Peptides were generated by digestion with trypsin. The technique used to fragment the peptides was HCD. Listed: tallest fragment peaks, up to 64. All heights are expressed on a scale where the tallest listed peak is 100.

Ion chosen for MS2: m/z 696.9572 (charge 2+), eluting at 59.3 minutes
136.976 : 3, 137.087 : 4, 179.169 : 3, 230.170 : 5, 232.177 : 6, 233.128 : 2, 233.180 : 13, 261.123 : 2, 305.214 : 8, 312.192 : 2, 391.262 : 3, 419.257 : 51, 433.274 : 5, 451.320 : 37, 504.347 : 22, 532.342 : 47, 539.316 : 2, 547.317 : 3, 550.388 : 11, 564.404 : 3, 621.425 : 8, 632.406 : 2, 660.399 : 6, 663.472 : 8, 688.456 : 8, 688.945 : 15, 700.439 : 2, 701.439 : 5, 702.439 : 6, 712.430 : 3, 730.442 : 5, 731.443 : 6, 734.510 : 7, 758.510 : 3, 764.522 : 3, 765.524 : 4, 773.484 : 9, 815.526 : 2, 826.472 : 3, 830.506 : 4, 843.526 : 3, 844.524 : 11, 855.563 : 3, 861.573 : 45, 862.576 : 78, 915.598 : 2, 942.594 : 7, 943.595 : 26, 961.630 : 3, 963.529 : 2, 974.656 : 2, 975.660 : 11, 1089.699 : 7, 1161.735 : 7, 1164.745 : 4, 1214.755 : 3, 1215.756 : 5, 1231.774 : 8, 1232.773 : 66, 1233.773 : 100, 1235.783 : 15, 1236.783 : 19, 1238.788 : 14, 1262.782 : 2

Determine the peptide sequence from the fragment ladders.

With a charge of 2+, the precursor at m/z 696.9572 amounts to 1391.900 Da as a neutral molecule.

Series: y; read from: C-terminus; start: water plus a proton (19.018):
y1 451.320: +432.302 = K(+304.21)
y2 550.388: +99.068 = V
y3 663.472: +113.084 = L/I
y4 764.522: +101.050 = T
y5 861.573: +97.051 = P
y6 974.656: +113.083 = L/I
Last y -> MH+ (whole peptide): 418.25 = N with the terminal +304.21

b series, N-terminal residue first, counted from a proton (1.007):
b1 419.257: +418.250 = N with the terminal +304.21
b2 532.342: +113.085 = L/I
b4 730.442: +198.100 = a gap consistent with P + T
b5 843.526: +113.084 = L/I
b6 942.594: +99.068 = V
From the end of the b ladder to the whole peptide (MH+, less water): 432.30 = K(+304.21)

Record: peptide (tmtpro)-NIPTLVK(tmtpro), matched; mass 1391.900 Da, calculated. These steps cannot tell L from I.

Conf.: confident
Peak labels: [(305.214, "whole tag"), (312.192, "int(IPT)"), (391.262, "a1"), (419.257, "b1"), (451.320, "y1"), (504.347, "a2"), (532.342, "b2"), (550.388, "y2"), (663.472, "y3"), (712.430, "b4-H2O"), (730.442, "b4"), (764.522, "y4"), (815.526, "a5"), (843.526, "b5"), (861.573, "y5"), (942.594, "b6"), (974.656, "y6")]